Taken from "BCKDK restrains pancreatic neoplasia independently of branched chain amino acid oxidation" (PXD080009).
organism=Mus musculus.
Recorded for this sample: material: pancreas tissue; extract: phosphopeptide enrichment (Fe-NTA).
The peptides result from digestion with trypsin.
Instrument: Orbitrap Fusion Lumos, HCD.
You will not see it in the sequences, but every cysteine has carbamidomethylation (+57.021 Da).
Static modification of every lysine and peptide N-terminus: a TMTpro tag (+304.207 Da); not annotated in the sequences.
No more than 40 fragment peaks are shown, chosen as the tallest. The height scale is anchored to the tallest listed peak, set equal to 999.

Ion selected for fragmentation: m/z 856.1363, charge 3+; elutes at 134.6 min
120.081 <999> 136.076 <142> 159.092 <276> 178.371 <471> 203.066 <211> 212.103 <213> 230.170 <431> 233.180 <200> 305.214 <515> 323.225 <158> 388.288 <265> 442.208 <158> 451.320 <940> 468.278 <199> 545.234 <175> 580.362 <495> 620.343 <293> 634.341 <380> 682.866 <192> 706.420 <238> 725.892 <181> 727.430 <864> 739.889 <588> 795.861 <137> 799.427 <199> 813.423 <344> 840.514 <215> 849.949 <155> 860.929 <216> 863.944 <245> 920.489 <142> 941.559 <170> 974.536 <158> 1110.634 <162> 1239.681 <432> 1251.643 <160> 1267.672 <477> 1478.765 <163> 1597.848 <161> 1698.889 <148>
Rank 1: YVRPGGGFEPNFTLFEK - very strong, 99%
PTMs: only the fixed ones; Elemental formula: C109[13C]14H182N24[15N]4O31; Monoisotopic mass: 2565.3877 Da; Matched intensity: 68%; Bond coverage: 9 of 16; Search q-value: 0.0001; Organism: Mus musculus; Neutral mass: 2565.387 Da
Fragment assignments: 120.081 [immonium F], 136.076 [immonium Y], 212.103 [internal PN], 305.214 [whole tag], 451.320 [y1], 468.278 [b1], 545.234 [internal PGGGFE], 580.362 [y2], 634.341 [b9++], 682.866 [b10++], 706.420 [b3-NH3], 727.430 [y3], 739.889 [b11++], 813.423 [b12++], 840.514 [y4], 863.944 [b13++], 920.489 [b14++], 941.559 [y5], 974.536 [b7-NH3], 1239.681 [a9], 1267.672 [b9], 1478.765 [b11]